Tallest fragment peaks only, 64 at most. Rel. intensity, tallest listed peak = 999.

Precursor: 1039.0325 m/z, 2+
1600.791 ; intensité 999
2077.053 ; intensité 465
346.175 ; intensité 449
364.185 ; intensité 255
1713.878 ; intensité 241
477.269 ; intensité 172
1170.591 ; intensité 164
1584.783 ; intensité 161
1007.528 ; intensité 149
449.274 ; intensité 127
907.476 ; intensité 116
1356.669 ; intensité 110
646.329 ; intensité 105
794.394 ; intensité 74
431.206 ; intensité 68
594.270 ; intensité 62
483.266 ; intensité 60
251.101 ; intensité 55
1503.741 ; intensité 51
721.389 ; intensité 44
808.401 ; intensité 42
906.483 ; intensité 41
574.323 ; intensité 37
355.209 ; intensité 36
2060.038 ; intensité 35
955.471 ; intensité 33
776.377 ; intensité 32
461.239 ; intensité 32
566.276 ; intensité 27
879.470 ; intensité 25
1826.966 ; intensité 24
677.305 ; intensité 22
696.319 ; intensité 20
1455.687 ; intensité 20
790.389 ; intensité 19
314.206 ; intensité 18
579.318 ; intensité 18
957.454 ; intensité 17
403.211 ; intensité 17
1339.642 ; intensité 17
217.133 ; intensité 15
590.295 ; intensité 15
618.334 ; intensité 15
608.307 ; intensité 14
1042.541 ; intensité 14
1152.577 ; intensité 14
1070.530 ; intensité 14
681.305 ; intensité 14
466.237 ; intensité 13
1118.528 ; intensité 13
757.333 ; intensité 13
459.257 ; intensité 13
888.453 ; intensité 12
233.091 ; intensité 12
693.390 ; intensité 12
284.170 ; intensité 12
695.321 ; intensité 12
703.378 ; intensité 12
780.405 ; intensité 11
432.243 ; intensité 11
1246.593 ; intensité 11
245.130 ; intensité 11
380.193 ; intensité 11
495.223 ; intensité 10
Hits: {"YSLLPFWYTLFYQAHK": "firm"}
Molecular formula: C106H141N21O23; Monoisotopic mass: 2076.0509 Da; Precursor error: -0.2 ppm; Intensity explained: 87%; Backbone bonds with an ion: 12 of 15; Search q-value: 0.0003; Source protein: Neutral alpha-glucosidase AB (Ganab, Q8BHN3); Neutral mass: 2076.050 Da; Order not shown by the fragments: Y1-S2, L10-F11, H15-K16
Peaks accounted for:
217.13: PF-CO internal
233.09: b2-H2O
245.13: PF internal
251.10: b2
284.17: y2
314.21: SLL internal
346.18: b3-H2O
355.21: y3
364.19: b3
431.21: PFW internal
449.27: a4
459.26: b4-H2O
466.24: y4-NH3
477.27: b4
483.27: y4
574.32: b5
594.27: PFWY internal
646.33: y5
693.39: a6
695.32: PFWYT internal
703.38: b6-H2O
721.39: b6
776.38: y6-NH3
808.40: PFWYTL internal
879.47: a7
906.48: y7
907.48: b7
957.45: b15-NH3++
1007.53: y8
1042.54: a8
1070.53: b8
1152.58: y9-H2O
1170.59: y9
1339.64: y10-NH3
1356.67: y10
1503.74: y11
1600.79: y12
1713.88: y13
1826.97: y14
2077.05: precursor

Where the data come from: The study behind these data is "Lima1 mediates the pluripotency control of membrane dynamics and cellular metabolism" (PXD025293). Source organism: Mus musculus. The study examines the role of Lima1 in mouse embryos and pluripotent stem cells, including its control by the naive pluripotency circuit and its function in membrane blebbing and mitochondrial energetics. This proteomics dataset identifies potential Lima1 interactors by proximity-dependent biotinylation followed by enrichment of biotinylated peptides. Sample conditions: treatment: proximity-dependent biotinylation of Lima1 interactors; extract: anti-biotin antibody enrichment of biotinylated peptides. Enzyme used for proteolysis: trypsin. Measurements were performed with timsTOF Pro as the instrument. Where isotope peaks gave a fragment's charge, it was converted to its singly charged m/z.